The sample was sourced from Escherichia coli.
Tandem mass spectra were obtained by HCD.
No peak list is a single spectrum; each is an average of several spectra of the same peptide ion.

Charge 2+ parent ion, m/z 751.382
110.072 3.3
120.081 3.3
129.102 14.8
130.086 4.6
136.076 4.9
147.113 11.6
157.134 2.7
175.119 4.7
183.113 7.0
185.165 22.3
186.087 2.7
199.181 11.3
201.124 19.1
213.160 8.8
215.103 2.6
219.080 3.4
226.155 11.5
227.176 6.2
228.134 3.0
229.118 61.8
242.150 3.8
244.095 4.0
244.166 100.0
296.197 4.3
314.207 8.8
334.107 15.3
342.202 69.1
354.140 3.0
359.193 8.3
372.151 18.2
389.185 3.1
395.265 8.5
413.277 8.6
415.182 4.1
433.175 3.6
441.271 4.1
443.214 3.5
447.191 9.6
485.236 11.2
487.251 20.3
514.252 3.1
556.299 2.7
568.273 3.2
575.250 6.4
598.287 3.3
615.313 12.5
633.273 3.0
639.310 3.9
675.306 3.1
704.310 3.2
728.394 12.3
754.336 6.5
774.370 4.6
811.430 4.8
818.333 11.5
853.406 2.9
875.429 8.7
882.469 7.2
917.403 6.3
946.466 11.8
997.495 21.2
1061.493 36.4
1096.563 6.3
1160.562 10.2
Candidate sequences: {"LDLVDAM[Oxidation]IQGADPK": "high, 99%"}
Formula: C64H108N16O23S; Backbone bonds with an ion: 11 of 13; Protein match: Dihydroxy-acid dehydratase (ilvD, P05791); Organism: Escherichia coli; Order not fixed by the main ion series: L1-D2, G10-A11
Annotated peaks:
110.072 3.3 ?
120.081 3.3 ?
129.102 14.8 y1-18
130.086 4.6 y1-17
136.076 4.9 ?
147.113 11.6 y1
157.134 2.7 ?
175.119 4.7 ?
183.113 7.0 ?
185.165 22.3 internal LV-28
186.087 2.7 internal QG
199.181 11.3 ?
201.124 19.1 a2
213.160 8.8 internal LV
215.103 2.6 internal VD
219.080 3.4 internal AM[Oxidation]
226.155 11.5 y2-18
227.176 6.2 ?
228.134 3.0 ?
229.118 61.8 b2
242.150 3.8 internal IQ
244.095 4.0 internal GAD
244.166 100.0 y2
296.197 4.3 ?
314.207 8.8 a3
334.107 15.3 internal DAM[Oxidation]
342.202 69.1 b3
354.140 3.0 ?
359.193 8.3 y3
372.151 18.2 internal QGAD
389.185 3.1 internal M[Oxidation]IQ
395.265 8.5 ?
413.277 8.6 a4
415.182 4.1 ?
433.175 3.6 internal VDAM[Oxidation]
441.271 4.1 b4
443.214 3.5 internal DLVD
447.191 9.6 internal DAM[Oxidation]I
485.236 11.2 ?
487.251 20.3 y5
514.252 3.1 ?
556.299 2.7 b5
568.273 3.2 ?
575.250 6.4 ?
598.287 3.3 y6-17
615.313 12.5 y6
633.273 3.0 ?
639.310 3.9 ?
675.306 3.1 ?
704.310 3.2 ?
728.394 12.3 y7
754.336 6.5 ?
774.370 4.6 b7
811.430 4.8 y8-64
818.333 11.5 ?
853.406 2.9 ?
875.429 8.7 y8
882.469 7.2 y9-64
917.403 6.3 ?
946.466 11.8 y9
997.495 21.2 b9-18
1061.493 36.4 y10
1096.563 6.3 y11-64
1160.562 10.2 y11